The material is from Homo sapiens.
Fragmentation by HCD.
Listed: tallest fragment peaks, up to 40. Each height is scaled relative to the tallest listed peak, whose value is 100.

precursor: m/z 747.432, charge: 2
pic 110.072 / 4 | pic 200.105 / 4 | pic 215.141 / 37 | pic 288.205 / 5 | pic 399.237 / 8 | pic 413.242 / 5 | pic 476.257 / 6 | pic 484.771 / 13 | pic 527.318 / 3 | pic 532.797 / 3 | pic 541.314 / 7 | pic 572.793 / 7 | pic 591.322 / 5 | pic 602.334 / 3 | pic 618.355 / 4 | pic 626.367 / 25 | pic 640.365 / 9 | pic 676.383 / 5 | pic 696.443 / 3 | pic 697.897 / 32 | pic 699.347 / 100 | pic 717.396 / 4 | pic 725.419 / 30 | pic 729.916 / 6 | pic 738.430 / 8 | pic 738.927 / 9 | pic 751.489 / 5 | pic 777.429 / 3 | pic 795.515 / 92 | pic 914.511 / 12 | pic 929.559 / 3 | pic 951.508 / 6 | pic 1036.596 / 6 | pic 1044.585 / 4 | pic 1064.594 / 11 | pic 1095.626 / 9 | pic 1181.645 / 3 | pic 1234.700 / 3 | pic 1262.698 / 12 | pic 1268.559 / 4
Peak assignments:
215.141,y2
399.237,b3
413.242,y4
476.257,b8-NH3++
484.771,b8++
532.797,b9-NH3++
541.314,b9++
626.367,y11++
640.365,b11++
699.347,b6
738.430,precursor-H2O++
738.927,precursor-H2O++ isotope
795.515,y7
951.508,b8-NH3
1064.594,b9-NH3
1095.626,y10
1234.700,y11-NH3
1262.698,b11-NH3
Proposed peptide: LERGQDIRIPTPV
Estimated confidence: almost certain
Modified residues: none | Formula: C65H112N20O20 | Calculated mass: 1492.8362 Da | From protein: Creatine kinase U-type, mitochondrial (CKMT1A, P12532) | Measured neutral mass: 1492.849 Da | Order not fixed by the main ion series: L1-E2, G4-D6, I7-R8, P10-T11, P12-V13